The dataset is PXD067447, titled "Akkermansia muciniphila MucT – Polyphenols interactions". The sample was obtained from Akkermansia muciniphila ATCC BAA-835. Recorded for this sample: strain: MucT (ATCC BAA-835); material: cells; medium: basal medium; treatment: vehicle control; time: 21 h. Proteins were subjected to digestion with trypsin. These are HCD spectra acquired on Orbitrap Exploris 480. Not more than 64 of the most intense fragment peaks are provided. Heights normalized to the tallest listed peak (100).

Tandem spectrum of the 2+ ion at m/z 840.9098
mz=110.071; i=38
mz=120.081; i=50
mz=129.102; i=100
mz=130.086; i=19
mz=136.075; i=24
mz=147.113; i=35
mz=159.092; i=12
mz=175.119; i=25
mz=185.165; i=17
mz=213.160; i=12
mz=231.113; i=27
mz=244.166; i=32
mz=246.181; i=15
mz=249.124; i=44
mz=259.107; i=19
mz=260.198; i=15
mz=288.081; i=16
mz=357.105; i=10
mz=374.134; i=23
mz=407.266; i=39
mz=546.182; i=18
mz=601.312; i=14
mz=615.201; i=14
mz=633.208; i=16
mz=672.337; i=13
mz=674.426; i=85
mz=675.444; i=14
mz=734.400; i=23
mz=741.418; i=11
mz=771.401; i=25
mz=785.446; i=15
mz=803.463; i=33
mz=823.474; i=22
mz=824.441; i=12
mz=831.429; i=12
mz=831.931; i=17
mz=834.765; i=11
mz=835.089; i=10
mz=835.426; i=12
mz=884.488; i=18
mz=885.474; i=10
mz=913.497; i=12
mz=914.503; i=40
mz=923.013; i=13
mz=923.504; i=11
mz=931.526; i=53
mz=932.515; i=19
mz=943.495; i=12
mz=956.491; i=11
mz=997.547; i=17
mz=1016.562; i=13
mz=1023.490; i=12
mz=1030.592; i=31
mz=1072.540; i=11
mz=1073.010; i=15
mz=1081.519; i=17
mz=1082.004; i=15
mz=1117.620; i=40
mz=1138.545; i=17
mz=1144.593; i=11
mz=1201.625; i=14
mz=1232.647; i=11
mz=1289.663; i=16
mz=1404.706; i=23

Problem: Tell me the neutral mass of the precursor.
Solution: 1679.805 Da; that is (m/z − 1.00728) times 2.

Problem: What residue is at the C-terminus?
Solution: K = lysine.

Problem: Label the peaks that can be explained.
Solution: 147.11 (y1 +K), 260.20 (y2 +L), 407.27 (y3 +F), 674.43 (y6 +PAV), 803.46 (y7 +E), 931.53 (y8 +Q), 1030.59 (y9 +V), 1117.62 (y10 +S), 1232.65 (y11 +D), 1289.66 (y12 +G), 1404.71 (y13 +D), 129.10 (y1-H2O), 130.09 (y1-NH3), 785.45 (y7-H2O), 913.50 (y8-H2O), 914.50 (y8-NH3), 259.11 (b2-H2O), 374.13 (b3-H2O), 546.18 (b5-H2O), 633.21 (b6-H2O), 249.12 (a2), 288.08 (DGD internal), 120.08 (immonium F)

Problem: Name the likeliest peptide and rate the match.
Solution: EFDGDSVQEPAVFLK, 99%

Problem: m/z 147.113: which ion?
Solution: For m/z 147.113, the assignment is y1: the last residue (K), charge 1+.

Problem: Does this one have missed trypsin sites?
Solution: There are none.

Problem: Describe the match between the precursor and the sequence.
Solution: The error is +0.5 ppm relative to the theoretical m/z of 840.9094.